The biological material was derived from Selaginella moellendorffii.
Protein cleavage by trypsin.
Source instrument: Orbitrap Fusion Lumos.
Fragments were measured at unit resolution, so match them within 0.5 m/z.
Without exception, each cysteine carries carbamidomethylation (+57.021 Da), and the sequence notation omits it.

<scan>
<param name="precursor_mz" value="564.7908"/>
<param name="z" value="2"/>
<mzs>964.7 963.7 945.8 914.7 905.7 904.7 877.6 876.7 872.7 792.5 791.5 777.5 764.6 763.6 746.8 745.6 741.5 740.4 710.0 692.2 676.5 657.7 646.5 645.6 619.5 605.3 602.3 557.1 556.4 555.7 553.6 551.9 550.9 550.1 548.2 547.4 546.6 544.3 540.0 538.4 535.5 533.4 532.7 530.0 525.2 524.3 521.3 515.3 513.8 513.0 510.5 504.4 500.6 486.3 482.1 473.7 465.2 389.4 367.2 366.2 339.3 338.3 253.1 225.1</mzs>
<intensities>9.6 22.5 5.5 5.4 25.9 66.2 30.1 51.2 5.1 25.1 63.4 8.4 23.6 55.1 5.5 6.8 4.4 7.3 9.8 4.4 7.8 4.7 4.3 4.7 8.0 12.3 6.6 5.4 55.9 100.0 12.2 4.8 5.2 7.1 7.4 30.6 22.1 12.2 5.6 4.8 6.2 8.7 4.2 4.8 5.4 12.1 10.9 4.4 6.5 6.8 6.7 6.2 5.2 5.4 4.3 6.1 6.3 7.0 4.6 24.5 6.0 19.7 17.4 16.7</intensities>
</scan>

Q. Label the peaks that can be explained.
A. precursor-H2O++ (555.7) | b8 (763.6) | b9 (876.7) | b9 iso1 (877.6) | y3 (366.2) | b8 iso1 (764.6) | b10 (963.7) | b10 iso1 (964.7) | y8 (777.5) | y6 (619.5) | y7 (676.5) | b8-H2O (745.6) | b5 (510.5) | y5-H2O (504.4) | b10-H2O (945.8) | y9 (914.7) | y3 iso1 (367.2)

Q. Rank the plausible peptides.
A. LTHTGPGVLSM(ox) [very strong]

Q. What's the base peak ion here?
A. The signal at m/z 555.7 corresponds to precursor-H2O++, namely the whole peptide after loss of water.

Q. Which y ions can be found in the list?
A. y3, y6, y7, y8 and y9.

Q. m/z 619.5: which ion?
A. mz=619.5; ion=y6; description=the last 6 residues (PGVLSM), charge 1+

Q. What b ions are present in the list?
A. b5, b8, b9 and b10.